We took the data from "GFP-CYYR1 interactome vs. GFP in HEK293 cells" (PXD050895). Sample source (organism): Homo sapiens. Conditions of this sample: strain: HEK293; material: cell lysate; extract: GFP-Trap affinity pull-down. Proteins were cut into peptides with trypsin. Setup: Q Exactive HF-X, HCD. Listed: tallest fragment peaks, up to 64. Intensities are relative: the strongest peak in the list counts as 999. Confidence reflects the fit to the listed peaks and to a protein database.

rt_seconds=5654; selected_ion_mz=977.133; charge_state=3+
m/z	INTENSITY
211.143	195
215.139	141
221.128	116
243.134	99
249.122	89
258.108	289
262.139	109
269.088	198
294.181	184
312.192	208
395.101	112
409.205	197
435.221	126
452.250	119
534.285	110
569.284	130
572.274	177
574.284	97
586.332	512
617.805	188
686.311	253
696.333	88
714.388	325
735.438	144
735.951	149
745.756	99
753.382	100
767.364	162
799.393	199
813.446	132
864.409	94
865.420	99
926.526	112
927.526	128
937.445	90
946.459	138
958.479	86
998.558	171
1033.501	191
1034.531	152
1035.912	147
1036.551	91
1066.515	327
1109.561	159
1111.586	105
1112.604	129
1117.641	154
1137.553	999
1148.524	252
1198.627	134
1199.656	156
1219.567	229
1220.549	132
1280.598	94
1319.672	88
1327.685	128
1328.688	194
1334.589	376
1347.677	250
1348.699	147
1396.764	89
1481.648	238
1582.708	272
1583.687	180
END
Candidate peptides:
- GAELPREPSEAPITFDADSFLNYFDK (firm, 99%)
PTMs: none; Formula: C133H193N31O44; Monoisotopic mass: 2928.3818 Da; Explained intensity: 55%; Bond coverage: 17 of 25; Source protein: Protein ecdysoneless homolog (ECD, O95905); Residues: 469-494; Taxon: Homo sapiens; Stretches of unproven order: G1-E3, L4-E7, P8-E10, D25-K26
Explained peaks: 211.14 LP internal; 215.14 IT internal; 221.13 TF-CO internal; 243.13 EL internal; 249.12 TF internal; 258.11 b3; 262.14 y2; 294.18 PIT-H2O internal; 312.19 PIT internal; 409.21 y3; 569.28 b11++; 572.27 y4; 574.28 PITFD internal; 617.81 b12++; 686.31 y5; 696.33 PREPSE internal; 753.38 b7; 799.39 y6; 946.46 y7; 1033.50 y8; 1066.52 b10; 1109.56 a11; 1137.55 b11; 1148.52 y9; 1219.57 y10; 1334.59 y11; 1347.68 b13; 1481.65 y12; 1582.71 y13